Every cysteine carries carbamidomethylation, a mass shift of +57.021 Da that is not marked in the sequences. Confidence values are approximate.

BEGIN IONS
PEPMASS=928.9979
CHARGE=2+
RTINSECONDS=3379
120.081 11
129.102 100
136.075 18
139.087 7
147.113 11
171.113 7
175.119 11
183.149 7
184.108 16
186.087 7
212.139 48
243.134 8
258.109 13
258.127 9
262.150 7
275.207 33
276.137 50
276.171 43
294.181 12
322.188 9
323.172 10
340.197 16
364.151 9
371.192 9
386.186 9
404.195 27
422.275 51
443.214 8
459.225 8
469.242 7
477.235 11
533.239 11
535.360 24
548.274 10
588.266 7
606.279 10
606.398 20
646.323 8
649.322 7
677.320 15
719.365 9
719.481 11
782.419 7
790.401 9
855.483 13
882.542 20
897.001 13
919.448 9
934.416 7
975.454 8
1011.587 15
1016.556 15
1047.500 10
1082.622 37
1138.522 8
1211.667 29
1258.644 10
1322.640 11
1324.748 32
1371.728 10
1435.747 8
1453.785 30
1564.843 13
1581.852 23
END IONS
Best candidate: M[+15.9949]KQELEAEYLAIFKK
Match probability: 99%
Modifications: oxidation on M1
Elemental formula: C85H137N19O25S
Theoretical neutral mass: 1855.9754 Da
Precursor error: +3.2 ppm
Intensity explained: 76%
Bonds covered: 14 of 14
Precursor neutral mass: 1855.981 Da
Stretches of unproven order: none
Peak identities:
| m/z | ion |
|---|---|
| 129.10 | y1-H2O |
| 422.28 | y3 |
| 276.14 | b2 |
| 212.14 | b2-CH4SO |
| 276.17 | internal FK |
| 1082.62 | y9 |
| 275.21 | y2 |
| 1324.75 | y11 |
| 1453.79 | y12 |
| 1211.67 | y10 |
| 404.20 | b3 |
| 535.36 | y4 |
| 1581.85 | y13 |
| 606.40 | y5 |
| 882.54 | y7 |
| 136.08 | Y immonium |
| 340.20 | b3-CH4SO |
| 1011.59 | y8 |
| 855.48 | y14²⁺ |
| 897.00 | p-CH4SO²⁺ |
| 258.11 | internal QE |
| 1322.64 | b11 |
| 120.08 | F immonium |
| 477.24 | internal AEYL |
| 533.24 | b4 |
| 719.48 | y6 |
| 147.11 | y1 |
| 258.13 | b2-H2O |
| 386.19 | b3-H2O |
| 364.15 | internal AEY |
| 371.19 | internal QEL |
| 443.21 | internal ELEA |
| 243.13 | internal EL |
| 975.45 | b8 |
| 646.32 | b5 |
| 469.24 | b4-CH4SO |
| 782.42 | y13-H2O²⁺ |

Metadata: The sample was taken from Homo sapiens. The sample: clinical group: histologically normal; time: fetal; material: ovary; extract: basic reversed-phase peptide fractionation; method: basic reversed-phase fractionation, LTQ Orbitrap Elite; fraction: 16. Proteins were cut into peptides with trypsin. Peptides were fragmented with HCD.